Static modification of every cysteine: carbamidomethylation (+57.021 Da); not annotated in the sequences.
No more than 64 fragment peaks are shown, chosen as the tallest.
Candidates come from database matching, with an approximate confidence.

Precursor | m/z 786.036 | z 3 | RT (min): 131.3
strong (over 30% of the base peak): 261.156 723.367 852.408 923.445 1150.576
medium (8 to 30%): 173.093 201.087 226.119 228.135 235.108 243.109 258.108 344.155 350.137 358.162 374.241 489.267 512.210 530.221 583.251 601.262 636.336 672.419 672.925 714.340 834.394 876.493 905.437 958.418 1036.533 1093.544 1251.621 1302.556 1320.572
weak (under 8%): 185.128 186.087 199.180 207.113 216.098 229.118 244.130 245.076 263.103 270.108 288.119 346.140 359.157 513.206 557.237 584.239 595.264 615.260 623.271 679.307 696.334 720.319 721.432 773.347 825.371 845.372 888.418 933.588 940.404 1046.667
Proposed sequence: GGQTGEALEDFTGGLAESFDLNK, 0.99
Modified residues: none
Chemical formula: C101H154N26O39
Calculated monoisotopic mass: 2355.0866 Da
Matched intensity: 84%
Protein match: Uncharacterized protein (NEMVEDRAFT_v1g243450, A7S7W7)
Protein's organism: Nematostella vectensis
Order not fixed by the main ion series: G1-Q3, G5-E6, E9-D10, N22-K23
Ion assignments:
261.16,y2+ +NK
374.24,y3+ +L
489.27,y4+ +D
636.34,y5+ +F
723.37,y6+ +S
852.41,y7+ +E
923.45,y8+ +A
1036.53,y9+ +L
1093.54,y10+ +G
1150.58,y11+ +G
1251.62,y12+ +T
243.11,b3+ +GGQ
344.16,b4+ +T
530.22,b6+ +GE
601.26,b7+ +A
714.34,b8+ +L
958.42,b10+ +ED
1320.57,b14+
244.13,y2-NH3+
834.39,y7-H2O+
905.44,y8-H2O+
512.21,b6-H2O+
583.25,b7-H2O+
696.33,b8-H2O+
825.37,b9-H2O+
940.40,b10-H2O+
1302.56,b14-H2O+
173.09,internal EA-CO
185.13,internal AL
186.09,internal GQ
201.09,internal EA
207.11,internal SF-CO
216.10,internal TGG
228.14,internal LN
229.12,internal DL
235.11,internal SF
245.08,internal ED
258.11,internal GEA
263.10,internal DF
270.11,internal TGE-H2O
288.12,internal TGE
350.14,internal SFD
358.16,internal LED
359.16,internal TGEA

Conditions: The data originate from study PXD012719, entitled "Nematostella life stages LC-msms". Material from Nematostella vectensis was analysed. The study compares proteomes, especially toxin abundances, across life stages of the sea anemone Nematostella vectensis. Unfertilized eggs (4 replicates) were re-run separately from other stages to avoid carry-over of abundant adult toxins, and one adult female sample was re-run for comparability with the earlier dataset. Peptides were produced with trypsin as the protease. MS/MS on Q Exactive, fragmentation by HCD.